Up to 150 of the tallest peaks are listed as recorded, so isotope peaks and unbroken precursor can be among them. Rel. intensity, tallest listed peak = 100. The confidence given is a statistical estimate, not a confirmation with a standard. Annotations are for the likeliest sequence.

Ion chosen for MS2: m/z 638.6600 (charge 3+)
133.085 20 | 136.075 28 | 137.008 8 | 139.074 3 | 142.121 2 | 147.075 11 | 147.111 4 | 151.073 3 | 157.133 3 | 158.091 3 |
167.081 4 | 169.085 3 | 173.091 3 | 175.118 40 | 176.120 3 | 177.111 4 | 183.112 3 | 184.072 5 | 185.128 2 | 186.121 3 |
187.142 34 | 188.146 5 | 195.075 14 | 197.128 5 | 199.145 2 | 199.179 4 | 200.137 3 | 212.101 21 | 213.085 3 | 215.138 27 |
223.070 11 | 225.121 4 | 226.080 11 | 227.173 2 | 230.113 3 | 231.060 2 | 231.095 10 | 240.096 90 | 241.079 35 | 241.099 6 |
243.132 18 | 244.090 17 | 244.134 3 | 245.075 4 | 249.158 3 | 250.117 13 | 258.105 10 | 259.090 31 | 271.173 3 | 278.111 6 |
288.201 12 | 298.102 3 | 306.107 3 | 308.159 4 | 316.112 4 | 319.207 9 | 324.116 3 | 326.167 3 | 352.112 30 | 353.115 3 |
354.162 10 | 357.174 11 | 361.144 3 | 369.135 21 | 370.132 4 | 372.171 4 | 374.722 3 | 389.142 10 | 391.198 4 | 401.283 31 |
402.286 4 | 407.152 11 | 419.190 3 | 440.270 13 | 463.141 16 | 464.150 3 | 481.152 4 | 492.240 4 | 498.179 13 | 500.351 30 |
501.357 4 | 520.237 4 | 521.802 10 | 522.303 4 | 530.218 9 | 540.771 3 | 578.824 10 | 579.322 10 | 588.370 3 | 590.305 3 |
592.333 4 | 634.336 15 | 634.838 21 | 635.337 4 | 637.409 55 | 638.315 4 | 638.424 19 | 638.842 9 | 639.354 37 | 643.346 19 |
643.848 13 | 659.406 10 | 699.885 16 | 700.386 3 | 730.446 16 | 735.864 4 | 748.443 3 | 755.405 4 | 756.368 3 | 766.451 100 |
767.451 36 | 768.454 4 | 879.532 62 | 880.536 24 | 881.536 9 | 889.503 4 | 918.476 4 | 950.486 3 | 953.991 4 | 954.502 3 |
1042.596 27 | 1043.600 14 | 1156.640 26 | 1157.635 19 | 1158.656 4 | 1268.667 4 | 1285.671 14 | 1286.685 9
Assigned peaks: [(136.075, "imm(Y)"), (158.091, "y1-NH3"), (175.118, "y1"), (176.120, "y1 iso1"), (199.179, "internal LL-CO"), (215.138, "internal EL-CO"), (225.121, "internal EL-H2O"), (226.080, "internal EN-H2O"), (227.173, "internal LL"), (230.113, "a2"), (231.095, "internal EE-CO"), (240.096, "b2-H2O"), (241.079, "b2-NH3"), (241.099, "b2-H2O iso1"), (243.132, "internal EL"), (244.090, "internal EN"), (244.134, "internal EL iso1"), (250.117, "internal NY-CO"), (258.105, "b2"), (259.090, "internal EE"), (271.173, "y2-NH3"), (278.111, "internal NY"), (288.201, "y2"), (319.207, "y5++"), (354.162, "internal EEL-H2O"), (357.174, "internal LEN"), (369.135, "b3-H2O"), (372.171, "internal EEL"), (374.722, "y6-H2O++"), (389.142, "internal ENY-H2O"), (401.283, "y3"), (402.286, "y3 iso1"), (407.152, "internal ENY"), (440.270, "y7++"), (498.179, "b4-H2O"), (500.351, "y4"), (501.357, "y4 iso1"), (520.237, "internal LENY"), (521.802, "y8++"), (522.303, "y8++ iso1"), (578.824, "y9++"), (579.322, "y9++ iso1"), (634.336, "y10-H2O++"), (634.838, "y10-H2O++ iso1"), (635.337, "y10-H2O++ iso2"), (643.346, "y10++"), (643.848, "y10++ iso1"), (699.885, "y11++"), (700.386, "y11++ iso1"), (748.443, "y6-H2O"), (755.405, "y12-H2O++"), (766.451, "y6"), (767.451, "y6 iso1"), (768.454, "y6 iso2"), (879.532, "y7"), (880.536, "y7 iso1"), (881.536, "y7 iso2"), (1042.596, "y8"), (1043.600, "y8 iso1"), (1156.640, "y9"), (1157.635, "y9 iso1"), (1285.671, "y10"), (1286.685, "y10 iso1")]
Possible sequences:
- EQEELENYIEHVLLR 99%
Mods: none
Calculated monoisotopic mass: 1912.9531 Da
Precursor mass error: +2.7 ppm
Intensity explained: 68%
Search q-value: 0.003
Source protein: VGF nerve growth factor inducible (VGF, F6QHR1)
Residues: 599-613
Organism: Macaca mulatta
Stretches of unproven order: E1-Q2

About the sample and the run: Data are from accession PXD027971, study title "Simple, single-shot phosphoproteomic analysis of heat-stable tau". Species in the dataset: Macaca mulatta and Rattus norvegicus. The sample: material: dorsolateral prefrontal cortex; time: 28.6 years of age; age group: aged; extract: heat-stable fraction, total lysate (unenriched). The digest was prepared with trypsin. The instrument was Q Exactive.